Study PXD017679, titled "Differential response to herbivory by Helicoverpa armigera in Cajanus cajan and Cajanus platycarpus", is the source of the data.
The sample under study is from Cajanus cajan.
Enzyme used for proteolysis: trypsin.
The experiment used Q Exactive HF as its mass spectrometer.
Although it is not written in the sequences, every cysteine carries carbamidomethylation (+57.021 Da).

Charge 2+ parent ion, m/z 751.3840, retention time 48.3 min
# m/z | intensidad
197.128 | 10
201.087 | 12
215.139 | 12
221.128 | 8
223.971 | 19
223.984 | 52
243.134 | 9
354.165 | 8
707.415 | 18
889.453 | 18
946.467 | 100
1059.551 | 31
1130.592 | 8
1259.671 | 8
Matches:
  EIEAIGGNVQASASR 0.90
Molecular formula: C61H104N20O24 | Precursor error: +0.1 ppm | Matched intensity: 63% | Bonds covered: 5 of 14 | Protein match: Complex III subunit II (KK1_023842, A0A151TKF1) | Neutral mass: 1500.753 Da | Order not fixed by the main ion series: E1-I2, G7-R15
Ion assignments:
946.467,y10
1059.551,y11
889.453,y9
201.087,internal EA
215.139,a2
243.134,b2
1130.592,y12
354.165,b3-18